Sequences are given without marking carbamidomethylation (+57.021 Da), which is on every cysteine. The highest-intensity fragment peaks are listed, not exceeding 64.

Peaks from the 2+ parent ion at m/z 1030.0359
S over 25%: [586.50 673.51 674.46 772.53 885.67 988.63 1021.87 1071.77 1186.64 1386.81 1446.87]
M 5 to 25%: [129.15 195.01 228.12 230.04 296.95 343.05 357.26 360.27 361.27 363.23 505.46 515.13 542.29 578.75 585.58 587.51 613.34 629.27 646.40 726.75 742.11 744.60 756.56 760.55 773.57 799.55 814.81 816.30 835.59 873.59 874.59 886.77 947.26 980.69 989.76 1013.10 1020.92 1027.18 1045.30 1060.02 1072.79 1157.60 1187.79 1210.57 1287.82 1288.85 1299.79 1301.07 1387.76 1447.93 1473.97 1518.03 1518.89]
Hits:
1. VKEGQAFIDWLVSPEGQR | 99%
Formula: C93H143N25O28
Precursor error: +1.8 ppm
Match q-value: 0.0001
Neutral mass: 2058.057 Da
Labelled peaks: 228.12 (b2) | 357.26 (b3) | 360.27 (y3) | 542.29 (b5) | 586.50 (y5) | 587.51 (y5 M+1) | 613.34 (b6) | 673.51 (y6) | 674.46 (y6 M+1) | 760.55 (b7) | 772.53 (y7) | 873.59 (b8) | 885.67 (y8) | 886.77 (y8 M+1) | 980.69 (y17 2+) | 988.63 (b9) | 989.76 (b9 M+1) | 1071.77 (y9) | 1072.79 (y9 M+1) | 1157.60 (b10-NH3) | 1186.64 (y10) | 1187.79 (y10 M+1) | 1287.82 (b11) | 1288.85 (b11 M+1) | 1299.79 (y11) | 1386.81 (b12) | 1387.76 (b12 M+1) | 1446.87 (y12) | 1447.93 (y12 M+1) | 1473.97 (b13) | 1518.03 (y13)

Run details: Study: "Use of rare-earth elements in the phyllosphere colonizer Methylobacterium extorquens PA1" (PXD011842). Organism of origin: Methylorubrum extorquens PA1. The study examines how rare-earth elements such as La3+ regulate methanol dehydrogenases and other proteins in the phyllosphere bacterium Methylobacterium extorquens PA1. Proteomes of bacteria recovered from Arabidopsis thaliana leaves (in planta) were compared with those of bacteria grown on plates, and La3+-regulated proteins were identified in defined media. Experimental condition: strain: PA1; material: bacterial cells. The protease used was trypsin. Instrument: Orbitrap Fusion, HCD. Fragment masses are of low resolution, good to about 0.5 m/z.